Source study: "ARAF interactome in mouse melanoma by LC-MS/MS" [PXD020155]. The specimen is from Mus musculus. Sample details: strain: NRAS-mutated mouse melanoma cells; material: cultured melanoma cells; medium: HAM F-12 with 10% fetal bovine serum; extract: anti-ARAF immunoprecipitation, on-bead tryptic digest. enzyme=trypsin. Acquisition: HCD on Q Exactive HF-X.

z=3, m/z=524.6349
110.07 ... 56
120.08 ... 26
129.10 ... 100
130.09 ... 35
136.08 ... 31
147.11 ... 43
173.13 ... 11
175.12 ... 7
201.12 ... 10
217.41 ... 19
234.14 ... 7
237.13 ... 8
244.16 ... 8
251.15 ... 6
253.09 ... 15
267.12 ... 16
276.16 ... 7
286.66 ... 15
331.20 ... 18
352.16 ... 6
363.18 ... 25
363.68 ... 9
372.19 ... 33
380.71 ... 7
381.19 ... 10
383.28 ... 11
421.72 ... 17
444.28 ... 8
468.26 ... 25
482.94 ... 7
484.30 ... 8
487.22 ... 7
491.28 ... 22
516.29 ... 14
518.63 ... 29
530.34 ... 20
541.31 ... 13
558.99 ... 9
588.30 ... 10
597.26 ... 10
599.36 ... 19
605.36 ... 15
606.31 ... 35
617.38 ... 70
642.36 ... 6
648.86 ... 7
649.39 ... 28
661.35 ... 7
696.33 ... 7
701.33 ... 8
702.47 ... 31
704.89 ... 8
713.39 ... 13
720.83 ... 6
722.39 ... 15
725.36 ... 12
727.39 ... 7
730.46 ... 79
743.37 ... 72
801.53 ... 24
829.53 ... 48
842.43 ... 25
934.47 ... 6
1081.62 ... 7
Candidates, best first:
1. RILFSIVHDKSEK (very strong)
PTMs: none
Molecular formula: C71H118N20O20
Monoisotopic mass: 1570.8831 Da
Bond coverage: 10 of 12
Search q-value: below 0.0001
Neutral mass: 1570.883 Da
Stretches of unproven order: R1-L3
Fragment annotation:
  129.10 y1-H2O
  730.46 b6
  743.37 y6
  617.38 b5
  110.07 H immonium
  829.53 b7
  147.11 y1
  606.31 y5
  130.09 y1-NH3
  372.19 y6++
  702.47 a6
  518.63 precursor-H2O+++
  120.08 F immonium
  363.18 y3
  842.43 y7
  801.53 a7
  491.28 y4
  530.34 b4
  599.36 b5-H2O
  421.72 y7++
  605.36 b10++
  253.09 HD internal
  541.31 b9++
  713.39 b12++
  725.36 y6-H2O
  383.28 b3
  173.13 SI-CO internal
  588.30 y5-H2O
  381.19 HDK internal
  201.12 SI internal
  363.68 y6-NH3++
  704.89 b12-NH3++
  237.13 VH internal
  276.16 y2
  1081.62 b9
  352.16 VHD internal